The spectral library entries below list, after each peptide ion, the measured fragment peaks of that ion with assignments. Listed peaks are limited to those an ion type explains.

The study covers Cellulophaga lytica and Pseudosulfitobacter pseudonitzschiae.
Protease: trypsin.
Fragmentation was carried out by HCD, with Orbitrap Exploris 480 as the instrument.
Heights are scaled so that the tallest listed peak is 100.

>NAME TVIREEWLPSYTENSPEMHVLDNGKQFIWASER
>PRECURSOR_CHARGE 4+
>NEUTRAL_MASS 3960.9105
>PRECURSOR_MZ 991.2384
136.076(13) immonium Y
159.091(7) immonium W
167.081(5) internal PS-H2O
185.092(6) internal PS
449.202(6) internal PSYT
457.742(7) b7²⁺
462.231(6) y4
514.289(5) b8²⁺
578.244(6) internal PSYTE
648.311(19) y5
668.344(8) y11²⁺
692.291(5) internal PSYTEN
719.692(6) y18³⁺
720.026(13) y18³⁺ iso1
728.395(12) b6
900.467(6) y15²⁺
903.445(6) b15²⁺
908.466(12) y7
914.475(33) b7
965.980(5) y16²⁺
979.120(23) y25³⁺
986.973(10) prec-NH3⁴⁺
987.226(10) prec-NH3⁴⁺ iso1
999.563(13) a8
1027.559(100) b8
1036.521(15) y8
1070.528(5) y18-NH3²⁺
1079.039(38) y18²⁺
1122.557(17) y19²⁺
1171.065(5) y20-NH3²⁺
1179.573(26) y20²⁺
1211.646(9) b10
1235.595(6) y21-NH3²⁺
1244.098(15) y21²⁺
1294.604(19) y22²⁺
1335.688(5) y11
1374.703(8) b11
1419.647(7) y24²⁺
1459.671(7) y25-NH3²⁺
1468.176(16) y25²⁺
Posterior probability: 99%

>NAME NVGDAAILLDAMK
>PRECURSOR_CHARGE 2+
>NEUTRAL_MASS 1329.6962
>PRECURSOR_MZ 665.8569
129.102(12) y1-H2O
147.113(6) y1
186.124(100) a2
214.119(29) b2
271.141(4) b3
272.126(3) internal VGD
278.156(2) y2
315.131(3) internal GDAA
349.191(8) y3
369.138(3) b4-NH3
386.163(2) b4
413.243(3) internal LLDA
464.217(11) y4
511.216(4) b6-NH3
577.302(12) y5
690.388(23) y6
803.471(18) y7
874.511(17) y8
945.545(14) y9
1060.566(12) y10
1099.578(3) y11-H2O
1117.593(86) y11
Posterior probability: 99%

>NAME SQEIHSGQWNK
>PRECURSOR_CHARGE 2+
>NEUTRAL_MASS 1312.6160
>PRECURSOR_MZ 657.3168
129.102(100) y1-H2O
130.086(11) y1-NH3
147.114(26) y1
159.093(9) immonium W
216.100(22) b2
261.157(14) y2
345.144(22) b3
428.710(7) y7²⁺
549.771(8) y9²⁺
632.317(8) y5
648.308(11) prec-H2O²⁺
648.813(23) prec-NH3²⁺
719.358(18) y6
838.407(8) y7-H2O
856.405(37) y7
867.413(19) b8
969.499(10) y8
1098.551(21) y9
1167.541(11) b10
Posterior probability: 99%